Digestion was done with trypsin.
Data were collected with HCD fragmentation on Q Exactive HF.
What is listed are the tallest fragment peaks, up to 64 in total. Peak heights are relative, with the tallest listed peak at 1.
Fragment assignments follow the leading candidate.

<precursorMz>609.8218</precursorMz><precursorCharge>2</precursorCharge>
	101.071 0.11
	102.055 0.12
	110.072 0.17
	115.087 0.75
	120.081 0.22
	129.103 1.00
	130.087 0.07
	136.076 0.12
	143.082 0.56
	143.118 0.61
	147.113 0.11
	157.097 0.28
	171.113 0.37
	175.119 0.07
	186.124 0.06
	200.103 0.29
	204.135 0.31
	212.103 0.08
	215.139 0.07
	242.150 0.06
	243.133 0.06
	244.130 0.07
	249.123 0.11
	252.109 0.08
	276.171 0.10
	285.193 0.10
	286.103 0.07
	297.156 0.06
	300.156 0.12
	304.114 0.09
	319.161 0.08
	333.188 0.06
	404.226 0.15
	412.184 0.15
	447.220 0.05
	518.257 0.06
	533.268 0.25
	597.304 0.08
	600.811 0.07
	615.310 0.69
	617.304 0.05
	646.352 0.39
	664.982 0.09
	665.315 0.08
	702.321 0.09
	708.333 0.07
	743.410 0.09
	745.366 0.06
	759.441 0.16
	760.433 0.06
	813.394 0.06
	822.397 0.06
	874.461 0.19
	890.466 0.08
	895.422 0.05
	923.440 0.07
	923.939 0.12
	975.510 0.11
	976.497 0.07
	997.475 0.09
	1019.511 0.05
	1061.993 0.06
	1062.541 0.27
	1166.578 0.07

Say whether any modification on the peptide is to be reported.
No modifications to list.

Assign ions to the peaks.
immonium E 102.06, a2 129.10, b2 157.10, y1 175.12, b3 244.13, internal STD-18 286.10, internal STD 304.11, y3 333.19, y4 404.23, y5 533.27, precursor-18^2+ 600.81, y6 646.35, y7 759.44, y8 874.46, y9 975.51, y10 1062.54

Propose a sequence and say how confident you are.
- GVSTDILEASAR 0.99
Probable second peptide in the scan: AAGLEFGYHNHAFEFKPAQDGK, 4+, precursor 609.30. Ions: b2 143.08, y1 147.11, b3 200.10, y2 204.14, y3 319.16, y4 447.22, y5 518.26, y6 615.31, y7 743.41, y9 1019.51, y10 1166.58